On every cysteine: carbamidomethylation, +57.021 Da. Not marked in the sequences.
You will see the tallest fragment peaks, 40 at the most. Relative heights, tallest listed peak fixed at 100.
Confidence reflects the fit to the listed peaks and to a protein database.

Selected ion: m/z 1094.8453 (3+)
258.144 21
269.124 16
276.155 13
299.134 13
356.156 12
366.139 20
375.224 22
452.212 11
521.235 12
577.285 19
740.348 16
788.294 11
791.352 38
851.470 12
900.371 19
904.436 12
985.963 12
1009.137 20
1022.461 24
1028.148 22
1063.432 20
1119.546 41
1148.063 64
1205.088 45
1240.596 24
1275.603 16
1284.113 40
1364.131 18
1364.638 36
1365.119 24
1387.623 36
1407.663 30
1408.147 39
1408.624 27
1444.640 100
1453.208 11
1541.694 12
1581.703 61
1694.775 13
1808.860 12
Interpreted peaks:
mz,ion
276.155,y2
375.224,y3
577.285,y5
740.348,y6
900.371,y7
1063.432,y8
1387.623,y11
1444.640,y12
1581.703,y13
791.352,y13^2
1694.775,y14
904.436,y15^2
985.963,y16^2
1119.546,y19^2
1148.063,y20^2
1205.088,y21^2
1240.596,y22^2
1284.113,y23^2
1364.131,y24^2
1407.663,y25^2
1009.137,y27^3
1541.694,y28^2
258.144,b3
1275.603,y23-17^2
452.212,b5-17
269.124,int(GPN)
299.134,int(PNS)
356.156,int(GPNS)
1364.638,y24^2 isotope
Best hit: SLGPNSCSANGPGLYLIHGPNLYCYSDVEK
Chance of being right: 99%
Competing matches: none close
Modifications: only the fixed ones | Molecular formula: C143H216N38O47S2 | Calculated monoisotopic mass: 3281.5121 Da | Share of listed intensity explained: 79% | Bond coverage: 21 of 29 | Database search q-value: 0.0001 | Protein's organism: Homo sapiens | Precursor neutral mass: 3281.514 Da

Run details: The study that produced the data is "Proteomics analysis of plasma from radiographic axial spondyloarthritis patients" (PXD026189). In terms of species, the sample is from Homo sapiens. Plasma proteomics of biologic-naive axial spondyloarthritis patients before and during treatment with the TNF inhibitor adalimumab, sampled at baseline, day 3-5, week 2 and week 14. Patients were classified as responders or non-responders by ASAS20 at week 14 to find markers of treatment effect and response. Experimental condition: material: depleted plasma; treatment: adalimumab; clinical group: axial spondyloarthritis, non-responder. Protease used: trypsin. Acquired on Q Exactive HF.